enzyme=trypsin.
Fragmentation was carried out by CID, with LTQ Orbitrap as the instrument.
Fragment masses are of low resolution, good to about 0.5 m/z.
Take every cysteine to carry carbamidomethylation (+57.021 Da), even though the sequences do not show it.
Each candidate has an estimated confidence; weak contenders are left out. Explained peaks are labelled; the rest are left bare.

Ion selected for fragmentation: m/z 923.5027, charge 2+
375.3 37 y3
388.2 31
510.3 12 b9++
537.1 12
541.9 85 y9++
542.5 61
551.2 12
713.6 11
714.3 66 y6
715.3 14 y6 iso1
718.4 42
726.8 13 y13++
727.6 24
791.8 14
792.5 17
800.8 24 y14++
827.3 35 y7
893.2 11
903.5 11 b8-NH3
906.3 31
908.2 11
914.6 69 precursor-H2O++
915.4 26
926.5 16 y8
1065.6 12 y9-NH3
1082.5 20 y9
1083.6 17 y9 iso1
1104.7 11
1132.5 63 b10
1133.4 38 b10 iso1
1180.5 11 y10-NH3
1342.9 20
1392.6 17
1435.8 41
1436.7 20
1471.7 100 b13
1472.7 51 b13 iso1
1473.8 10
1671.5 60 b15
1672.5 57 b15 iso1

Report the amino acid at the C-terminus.
The residue is arginine (R).

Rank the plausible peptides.
  VFFPSADRVLPIEAER: almost certain, 99%

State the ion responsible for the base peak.
At m/z 1471.7: b13, corresponding to the first 13 residues (VFFPSADRVLPIE), charge 1+.